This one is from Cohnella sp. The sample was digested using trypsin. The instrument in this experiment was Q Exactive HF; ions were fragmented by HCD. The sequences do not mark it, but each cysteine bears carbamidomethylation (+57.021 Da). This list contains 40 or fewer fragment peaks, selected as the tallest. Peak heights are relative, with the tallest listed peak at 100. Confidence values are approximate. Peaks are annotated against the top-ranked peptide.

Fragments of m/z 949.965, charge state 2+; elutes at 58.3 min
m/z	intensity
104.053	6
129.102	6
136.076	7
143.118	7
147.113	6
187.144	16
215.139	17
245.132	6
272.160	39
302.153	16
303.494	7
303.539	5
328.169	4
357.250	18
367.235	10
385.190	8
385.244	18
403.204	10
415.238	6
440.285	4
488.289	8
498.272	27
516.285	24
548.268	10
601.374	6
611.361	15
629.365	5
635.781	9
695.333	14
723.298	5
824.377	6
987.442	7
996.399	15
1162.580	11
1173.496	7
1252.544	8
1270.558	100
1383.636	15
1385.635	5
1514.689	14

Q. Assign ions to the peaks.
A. {"1270.558": "y11", "272.160": "b3", "498.272": "b5-H2O", "516.285": "b5", "357.250": "a4", "385.244": "b4", "215.139": "b2", "187.144": "a2", "302.153": "int(GIM)", "611.361": "b6-H2O", "1383.636": "y12", "695.333": "y6", "1514.689": "y13", "548.268": "y5", "367.235": "b4-H2O", "635.781": "y11^2+", "488.289": "a5", "1252.544": "y11-H2O", "136.076": "imm. Y", "1173.496": "y10", "987.442": "y8", "104.053": "imm. M", "601.374": "a6", "824.377": "y7", "245.132": "int(IM)", "129.102": "y1-H2O", "415.238": "int(LGIM)", "147.113": "y1", "629.365": "b6", "723.298": "int(PGEYEF)"}

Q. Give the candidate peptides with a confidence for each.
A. TLGIMLPGEYEFGTDQK
Certainty: 0.99

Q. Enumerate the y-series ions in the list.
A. y1, y5, y6, y7, y8, y10, y11, y12 and y13.